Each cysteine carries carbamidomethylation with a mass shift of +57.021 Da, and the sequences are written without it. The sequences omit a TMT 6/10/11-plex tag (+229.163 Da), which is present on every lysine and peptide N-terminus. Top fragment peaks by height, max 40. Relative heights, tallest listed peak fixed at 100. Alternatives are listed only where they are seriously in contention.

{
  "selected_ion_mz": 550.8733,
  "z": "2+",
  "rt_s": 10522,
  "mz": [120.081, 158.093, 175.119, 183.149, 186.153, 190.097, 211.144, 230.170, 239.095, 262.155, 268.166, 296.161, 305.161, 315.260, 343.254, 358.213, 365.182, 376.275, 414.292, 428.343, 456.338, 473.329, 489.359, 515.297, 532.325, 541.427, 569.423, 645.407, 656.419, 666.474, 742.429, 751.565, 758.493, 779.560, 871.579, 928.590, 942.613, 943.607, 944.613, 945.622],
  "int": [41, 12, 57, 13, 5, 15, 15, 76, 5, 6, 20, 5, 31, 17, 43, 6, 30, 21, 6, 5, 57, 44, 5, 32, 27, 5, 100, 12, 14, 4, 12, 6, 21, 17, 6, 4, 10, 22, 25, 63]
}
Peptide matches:
- LLLPLFR, 50%
- ILLPLFR, 50%
The I/L forms fit the peaks equally well.
Precursor neutral mass: 1099.732 Da
What each peak is (top candidate): 569.423 b3; 230.170 tag ion; 175.119 y1; 456.338 b2; 343.254 b1; 120.081 imm(F); 515.297 y4-NH3; 305.161 y2-NH3; 532.325 y4; 758.493 y6; 315.260 a1; 779.560 b5; 211.144 LP internal; 183.149 LP-CO internal; 645.407 y5; 158.093 y1-NH3; 358.213 PLF internal; 751.565 a5; 428.343 a2; 541.427 a3; 666.474 b4

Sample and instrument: The sample is from Homo sapiens. Conditions of this sample: material: lung tissue; clinical group: never-smoker lung adenocarcinoma without EGFR or ALK alteration; extract: tryptic peptides, high-pH reversed-phase fraction, global proteome; fraction: 17. Protease used: trypsin. The mass spectrometer used was Q Exactive, with HCD as the fragmentation method.